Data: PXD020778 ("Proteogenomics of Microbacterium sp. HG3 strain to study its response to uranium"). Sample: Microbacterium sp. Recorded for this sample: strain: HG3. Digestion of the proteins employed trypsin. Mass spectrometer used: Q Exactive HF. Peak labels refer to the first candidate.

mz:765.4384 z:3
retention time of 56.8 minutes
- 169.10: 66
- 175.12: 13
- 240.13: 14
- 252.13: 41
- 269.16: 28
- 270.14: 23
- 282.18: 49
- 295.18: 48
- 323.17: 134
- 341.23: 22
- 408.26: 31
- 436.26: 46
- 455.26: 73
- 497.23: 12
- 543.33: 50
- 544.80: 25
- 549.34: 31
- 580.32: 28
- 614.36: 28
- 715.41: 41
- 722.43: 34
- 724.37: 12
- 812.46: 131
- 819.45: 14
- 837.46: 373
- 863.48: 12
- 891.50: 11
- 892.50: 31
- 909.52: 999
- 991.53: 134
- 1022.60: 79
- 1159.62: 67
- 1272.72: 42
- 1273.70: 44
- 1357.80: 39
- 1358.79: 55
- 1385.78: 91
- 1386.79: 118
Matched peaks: 909.52 is y9; 837.46 is b9; 323.17 is internal PGPA; 991.53 is b11; 812.46 is y8; 1386.79 is b15 13C; 1385.78 is b15; 1022.60 is y10; 455.26 is y9(2+); 1159.62 is b13; 169.10 is internal PA; 1358.79 is a15 13C; 543.33 is y5; 282.18 is internal PAL; 436.26 is internal PGPAL; 252.13 is internal PGP; 715.41 is y7; 1357.80 is a15; 722.43 is b8; 549.34 is internal PGPALL; 580.32 is b13(2+); 614.36 is y6; 544.80 is b12(2+); 270.14 is internal PTA; 341.23 is b3; 819.45 is b9-18; 240.13 is internal PAA; 175.12 is y1; 497.23 is internal PAAAAD; 891.50 is y9-18
Candidates, best first:
1. LARPAAAADPGPALLPPTAPAVTR (confidence 0.99)
Modified residues: none; Chemical formula: C103H172N30O29; Calculated mass: 2293.2906 Da; Mass error: +1.2 ppm; Share of listed intensity explained: 92%; Bonds covered: 13 of 23; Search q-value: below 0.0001; Neutral mass: 2293.293 Da; Residues whose order the peaks leave open: L1-R3, P4-A8, P10-G11, P20-T23